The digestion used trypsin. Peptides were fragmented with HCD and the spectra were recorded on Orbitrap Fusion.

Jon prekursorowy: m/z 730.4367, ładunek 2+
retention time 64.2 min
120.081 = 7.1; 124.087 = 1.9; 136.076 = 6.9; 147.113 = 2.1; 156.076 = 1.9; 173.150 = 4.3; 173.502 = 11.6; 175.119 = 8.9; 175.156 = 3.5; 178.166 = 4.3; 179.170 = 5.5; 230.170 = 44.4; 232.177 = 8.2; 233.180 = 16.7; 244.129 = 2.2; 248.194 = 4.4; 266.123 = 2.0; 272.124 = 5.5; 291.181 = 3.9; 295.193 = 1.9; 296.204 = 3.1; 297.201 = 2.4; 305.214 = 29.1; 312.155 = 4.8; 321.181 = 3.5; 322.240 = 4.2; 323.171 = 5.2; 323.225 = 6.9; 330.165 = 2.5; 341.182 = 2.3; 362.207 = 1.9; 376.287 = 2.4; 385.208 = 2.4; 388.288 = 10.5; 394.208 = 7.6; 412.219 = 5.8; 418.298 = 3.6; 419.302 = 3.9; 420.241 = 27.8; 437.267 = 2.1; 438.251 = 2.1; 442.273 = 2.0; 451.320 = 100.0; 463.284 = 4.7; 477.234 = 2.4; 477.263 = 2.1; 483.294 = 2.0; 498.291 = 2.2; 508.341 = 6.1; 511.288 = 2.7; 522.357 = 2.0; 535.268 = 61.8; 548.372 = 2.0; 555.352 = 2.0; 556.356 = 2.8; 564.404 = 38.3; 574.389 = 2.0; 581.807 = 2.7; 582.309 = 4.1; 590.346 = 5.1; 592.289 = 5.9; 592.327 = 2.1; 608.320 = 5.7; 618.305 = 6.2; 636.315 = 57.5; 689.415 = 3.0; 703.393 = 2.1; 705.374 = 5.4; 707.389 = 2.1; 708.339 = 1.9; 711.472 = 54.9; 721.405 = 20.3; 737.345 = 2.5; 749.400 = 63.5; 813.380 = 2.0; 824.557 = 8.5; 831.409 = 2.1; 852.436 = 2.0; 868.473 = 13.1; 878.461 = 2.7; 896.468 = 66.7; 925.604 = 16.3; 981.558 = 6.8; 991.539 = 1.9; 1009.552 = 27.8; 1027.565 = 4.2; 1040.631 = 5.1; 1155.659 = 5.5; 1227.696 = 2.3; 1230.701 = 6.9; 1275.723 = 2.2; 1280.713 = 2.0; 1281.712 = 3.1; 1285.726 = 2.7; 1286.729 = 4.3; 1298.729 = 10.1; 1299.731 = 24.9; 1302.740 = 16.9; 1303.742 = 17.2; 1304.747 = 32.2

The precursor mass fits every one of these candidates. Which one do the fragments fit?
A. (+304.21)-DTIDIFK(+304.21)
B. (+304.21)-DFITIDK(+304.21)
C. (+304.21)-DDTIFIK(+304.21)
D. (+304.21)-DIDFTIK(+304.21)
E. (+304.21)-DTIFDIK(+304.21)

Option: C; peptide: (+304.21)-DDTIFIK(+304.21). b and y ions with a match: 6 for A, 4 for B, 12 for C, 6 for D and 6 for E.

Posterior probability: 85%
Competing matches: (+304.21)-DDTLFLK(+304.21) (15%)
Fragment matches, taking the likeliest candidate: 451.32: y1 | 896.47: b5 | 749.40: b4 | 535.27: b2 | 636.32: b3 | 711.47: y3 | 564.40: y2 | 305.21: intact tag | 420.24: b1 | 1009.55: b6 | 721.41: a4 | 925.60: y5 | 868.47: a5 | 824.56: y4 | 120.08: immonium F | 981.56: a6 | 618.31: b3-H2O | 608.32: a3 | 1040.63: y6 | 312.16: DTI-H2O internal | 878.46: b5-H2O | 330.17: DTI internal | 477.23: DTIF internal | 362.21: TIF internal | 991.54: b6-H2O